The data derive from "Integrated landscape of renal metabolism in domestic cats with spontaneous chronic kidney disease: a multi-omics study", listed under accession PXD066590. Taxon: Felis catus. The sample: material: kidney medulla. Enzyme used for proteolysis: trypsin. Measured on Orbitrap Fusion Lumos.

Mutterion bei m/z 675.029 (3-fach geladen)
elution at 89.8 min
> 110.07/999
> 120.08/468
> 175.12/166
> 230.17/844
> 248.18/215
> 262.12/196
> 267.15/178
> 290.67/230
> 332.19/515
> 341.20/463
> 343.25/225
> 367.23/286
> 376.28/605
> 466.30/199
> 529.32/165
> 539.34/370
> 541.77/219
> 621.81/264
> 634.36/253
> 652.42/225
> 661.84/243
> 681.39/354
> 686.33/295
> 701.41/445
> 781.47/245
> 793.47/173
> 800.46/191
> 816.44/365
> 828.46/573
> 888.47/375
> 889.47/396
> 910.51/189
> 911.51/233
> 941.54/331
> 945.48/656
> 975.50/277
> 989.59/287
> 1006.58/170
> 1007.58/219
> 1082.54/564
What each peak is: 175.12 -> y1 +R | 701.41 -> y5 | 816.44 -> y6 +D | 945.48 -> y7 +E | 1082.54 -> y8 +H | 541.77 -> y8++ | 367.23 -> b1 +[+229.1629]-H | 466.30 -> b2 +V | 290.67 -> b3++ +N | 681.39 -> b4 +T | 341.20 -> b4++ | 828.46 -> b5 +F | 941.54 -> b6 +I | 661.84 -> b9++ +HED | 332.19 -> b4-H2O++ | 800.46 -> a5 | 110.07 -> Imm-H | 120.08 -> Imm-F | 230.17 -> whole tag
Rank 1: [+229.1629]-HVNTFIHEDIWNIR
Assignment confidence: 0.99
PTMs: a TMT 6/10/11-plex tag on the N-terminus; Calculated mass: 2022.0638 Da; Share of listed intensity explained: 59%; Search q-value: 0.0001; Organism: Felis catus; Measured neutral mass: 2022.065 Da
Probably mixed in: [+229.1629]-EGLMLDSHEELYK[+229.1629], 3+, precursor 674.69. Ions: 376.28 -> y1 | 529.32 -> b3 | 539.34 -> y2 | 652.42 -> y3 | 781.47 -> y4 | 888.47 -> b6 | 910.51 -> y5 | 975.50 -> b7